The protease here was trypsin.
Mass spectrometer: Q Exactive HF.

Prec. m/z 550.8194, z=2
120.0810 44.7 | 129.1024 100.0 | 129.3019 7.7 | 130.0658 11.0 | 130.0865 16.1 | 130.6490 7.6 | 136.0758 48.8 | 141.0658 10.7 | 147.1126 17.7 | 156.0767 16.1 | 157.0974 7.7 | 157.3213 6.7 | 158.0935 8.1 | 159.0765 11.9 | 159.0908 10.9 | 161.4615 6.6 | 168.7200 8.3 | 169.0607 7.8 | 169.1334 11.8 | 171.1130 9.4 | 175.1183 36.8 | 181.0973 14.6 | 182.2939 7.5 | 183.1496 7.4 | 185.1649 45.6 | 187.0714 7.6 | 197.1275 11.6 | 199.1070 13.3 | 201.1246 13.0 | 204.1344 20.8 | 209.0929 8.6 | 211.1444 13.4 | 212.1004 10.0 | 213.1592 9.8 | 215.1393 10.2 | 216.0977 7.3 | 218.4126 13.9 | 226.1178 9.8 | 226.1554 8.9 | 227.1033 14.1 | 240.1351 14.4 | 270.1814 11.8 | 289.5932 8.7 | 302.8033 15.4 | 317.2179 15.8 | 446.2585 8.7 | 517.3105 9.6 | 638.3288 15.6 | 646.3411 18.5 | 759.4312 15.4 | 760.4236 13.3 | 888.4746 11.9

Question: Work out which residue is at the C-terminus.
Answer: Lysine [K].

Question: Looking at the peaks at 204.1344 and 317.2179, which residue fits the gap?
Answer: A gap of 113.0835 fits leucine or isoleucine (L/I), residue mass 113.0841.

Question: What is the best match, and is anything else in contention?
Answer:
1) VLGATGGVEIGK	98%

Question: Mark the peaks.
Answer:
  129.10 y1-H2O
  130.09 y1-NH3
  147.11 y1
  185.16 a2
  204.13 y2
  213.16 b2
  216.10 int TGG
  270.18 b3
  317.22 y3
  446.26 y4
  760.42 y8
  888.47 y10

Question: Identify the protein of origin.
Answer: Mitochondrial phosphate carrier protein (Aud_008052, A0A8H3RGZ8, Aspergillus udagawae), residues 312 to 323 (not unique: other genes encoding it, 3).

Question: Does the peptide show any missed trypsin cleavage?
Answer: None were missed.

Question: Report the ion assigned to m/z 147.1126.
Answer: For m/z 147.1126, the assignment is y1: the last residue (K), charge 1+.